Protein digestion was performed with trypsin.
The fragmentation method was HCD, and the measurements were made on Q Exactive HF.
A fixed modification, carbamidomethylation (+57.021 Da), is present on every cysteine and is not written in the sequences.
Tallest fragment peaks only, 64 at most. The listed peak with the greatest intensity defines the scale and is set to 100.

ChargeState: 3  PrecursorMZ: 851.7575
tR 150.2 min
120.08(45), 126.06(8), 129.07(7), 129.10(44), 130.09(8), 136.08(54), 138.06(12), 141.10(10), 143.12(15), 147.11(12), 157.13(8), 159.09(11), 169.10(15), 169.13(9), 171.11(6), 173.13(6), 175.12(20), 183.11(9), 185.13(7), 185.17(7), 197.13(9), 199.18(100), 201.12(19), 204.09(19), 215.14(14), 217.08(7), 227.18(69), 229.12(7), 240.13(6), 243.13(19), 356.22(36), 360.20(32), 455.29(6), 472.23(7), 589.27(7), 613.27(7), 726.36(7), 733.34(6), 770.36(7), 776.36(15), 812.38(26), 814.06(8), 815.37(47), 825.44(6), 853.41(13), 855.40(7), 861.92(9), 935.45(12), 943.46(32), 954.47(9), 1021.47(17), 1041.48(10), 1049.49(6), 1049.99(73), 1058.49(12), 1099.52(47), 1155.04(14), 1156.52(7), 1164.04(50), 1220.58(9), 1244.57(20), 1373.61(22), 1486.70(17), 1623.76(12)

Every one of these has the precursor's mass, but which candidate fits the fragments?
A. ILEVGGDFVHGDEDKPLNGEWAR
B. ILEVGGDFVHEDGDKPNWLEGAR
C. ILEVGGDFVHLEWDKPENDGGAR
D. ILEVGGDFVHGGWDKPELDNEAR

It's C: ILEVGGDFVHLEWDKPENDGGAR. Count the b and y ions that match: 14 for A, 14 for B, 22 for C and 16 for D.

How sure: almost certain, 99%
Fragment matches:
- a2, 199.18
- y19++, 1049.99
- b2, 227.18
- y21++, 1164.04
- y8, 815.37
- y20++, 1099.52
- imm. F, 120.08
- b3, 356.22
- y4, 360.20
- y9, 943.46
- y14++, 812.38
- y12, 1373.61
- y11, 1244.57
- y1, 175.12
- internal-LE, 243.13
- internal-EV-CO, 201.12
- y13, 1486.70
- y18++, 1021.47
- y21+++, 776.36
- y21-H2O++, 1155.04
- internal-LE-CO, 215.14
- y15-NH3++, 853.41
- y10, 1058.49
- y16++, 935.45
- y14, 1623.76
- imm. W, 159.09
- y22++, 1220.58
- y15++, 861.92
- y22+++, 814.06
- y9++, 472.23
- internal-EV, 229.12
- internal-GA, 129.07
- y6, 589.27
- y20+++, 733.34
- b4, 455.29